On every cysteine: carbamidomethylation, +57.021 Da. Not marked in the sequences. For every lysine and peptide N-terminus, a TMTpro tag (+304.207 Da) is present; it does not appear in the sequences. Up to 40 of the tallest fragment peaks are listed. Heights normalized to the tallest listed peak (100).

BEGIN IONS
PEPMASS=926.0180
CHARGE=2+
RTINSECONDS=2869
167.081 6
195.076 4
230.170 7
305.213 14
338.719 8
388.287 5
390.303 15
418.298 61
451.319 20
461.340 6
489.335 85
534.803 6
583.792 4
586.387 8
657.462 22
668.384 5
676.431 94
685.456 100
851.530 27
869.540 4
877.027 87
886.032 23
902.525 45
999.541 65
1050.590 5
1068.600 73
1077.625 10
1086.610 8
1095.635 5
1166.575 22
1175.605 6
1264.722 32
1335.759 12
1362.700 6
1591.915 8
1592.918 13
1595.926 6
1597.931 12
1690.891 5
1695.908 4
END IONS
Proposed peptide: LAPVPS[Phospho]PEPQK, near certain
Chemical formula: C69[13C]14H138N15[15N]4O25P
Monoisotopic mass: 1850.0200 Da
Error: +0.8 ppm
Intensity explained: 80%
Backbone bonds with an ion: 7 of 10
Source protein: Chromosome alignment-maintaining phosphoprotein 1 (CHAMP1, Q96JM3)
Position in protein: 199-209
Organism: Homo sapiens
Precursor neutral mass: 1850.021 Da
Stretches of unproven order: P5-S6, P7-E8, P9-Q10
What each peak is: whole tag 305.213; a(1) 390.303; b(1) 418.298; y(1) 451.319; a(2) 461.340; b(2) 489.335; y(7)-H3PO4^2 534.803; y(7)^2 583.792; b(3) 586.387; a(4) 657.462; y(10)-H3PO4^2 668.384; y(3) 676.431; b(4) 685.456; b(6)-H3PO4 851.530; p-H3PO4^2 877.027; y(5) 902.525; y(7)-H3PO4 1068.600; b(8)-H3PO4 1077.625; y(7) 1166.575; b(8) 1175.605; y(9)-H3PO4 1264.722; y(10)-H3PO4 1335.759; y(9) 1362.700

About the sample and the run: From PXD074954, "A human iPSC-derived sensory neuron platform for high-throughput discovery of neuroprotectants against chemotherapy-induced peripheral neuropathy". Sample source (organism): Homo sapiens. The proteins underwent trypsin digestion. How were the spectra acquired? On Orbitrap Ascend, using HCD.